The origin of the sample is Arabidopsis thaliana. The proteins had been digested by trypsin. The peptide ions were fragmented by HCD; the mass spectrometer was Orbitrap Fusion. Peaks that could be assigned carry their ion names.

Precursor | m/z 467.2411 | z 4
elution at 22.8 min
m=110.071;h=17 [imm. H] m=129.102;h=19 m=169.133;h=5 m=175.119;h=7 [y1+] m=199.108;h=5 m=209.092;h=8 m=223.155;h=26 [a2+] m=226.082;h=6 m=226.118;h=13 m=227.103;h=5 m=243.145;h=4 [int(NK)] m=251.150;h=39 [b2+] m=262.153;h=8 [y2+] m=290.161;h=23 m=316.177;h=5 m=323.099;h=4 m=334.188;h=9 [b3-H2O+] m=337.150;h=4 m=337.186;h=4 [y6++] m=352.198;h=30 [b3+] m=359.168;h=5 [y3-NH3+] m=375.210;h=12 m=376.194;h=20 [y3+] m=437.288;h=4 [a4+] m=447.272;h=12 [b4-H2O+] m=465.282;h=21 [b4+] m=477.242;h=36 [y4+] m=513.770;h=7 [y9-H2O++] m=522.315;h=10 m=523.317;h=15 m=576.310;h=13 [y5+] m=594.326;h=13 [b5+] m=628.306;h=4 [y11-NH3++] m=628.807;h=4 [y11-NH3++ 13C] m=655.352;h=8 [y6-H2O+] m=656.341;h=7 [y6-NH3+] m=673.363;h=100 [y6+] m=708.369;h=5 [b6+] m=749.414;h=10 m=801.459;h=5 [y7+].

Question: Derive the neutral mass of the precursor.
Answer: It comes to 1864.935 Da, via (m/z − 1.00728) × 4.

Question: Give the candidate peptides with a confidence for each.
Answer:
1. HITLENNENKPVTNSR	very high

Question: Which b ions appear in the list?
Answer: b2, b3, b4, b5 and b6.